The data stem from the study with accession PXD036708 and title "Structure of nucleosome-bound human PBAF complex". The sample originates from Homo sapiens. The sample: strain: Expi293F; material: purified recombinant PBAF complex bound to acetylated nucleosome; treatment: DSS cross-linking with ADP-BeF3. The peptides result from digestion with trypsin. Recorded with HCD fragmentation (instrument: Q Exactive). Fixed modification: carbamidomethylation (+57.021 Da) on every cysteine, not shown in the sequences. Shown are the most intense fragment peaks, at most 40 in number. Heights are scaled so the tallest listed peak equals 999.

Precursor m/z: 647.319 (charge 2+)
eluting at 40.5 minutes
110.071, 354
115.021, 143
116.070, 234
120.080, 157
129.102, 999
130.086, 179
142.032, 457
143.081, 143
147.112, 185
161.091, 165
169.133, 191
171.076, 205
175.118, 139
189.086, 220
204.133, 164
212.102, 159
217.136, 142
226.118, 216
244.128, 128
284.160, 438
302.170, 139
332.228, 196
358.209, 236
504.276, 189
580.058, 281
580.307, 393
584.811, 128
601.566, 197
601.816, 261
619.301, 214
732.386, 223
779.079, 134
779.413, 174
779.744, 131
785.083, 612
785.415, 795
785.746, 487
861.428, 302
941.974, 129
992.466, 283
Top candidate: STLMEIDGDKGK
Estimated confidence: 0.99
Theoretical neutral mass: 1292.6282 Da
Bonds covered: 9 of 11
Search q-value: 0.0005
Taxon: Homo sapiens
Observed mass: 1292.623 Da
Specificity: one end was not made by the enzyme
Residues the ladder does not order: S1-T2, G8-D9
Explained peaks:
mz,ion
147.112,y1
204.133,y2
332.228,y3
504.276,y5
619.301,y6
732.386,y7
861.428,y8
992.466,y9
189.086,b2
302.170,b3
129.102,y1-18
130.086,y1-17
171.076,b2-18
284.160,b3-18
161.091,a2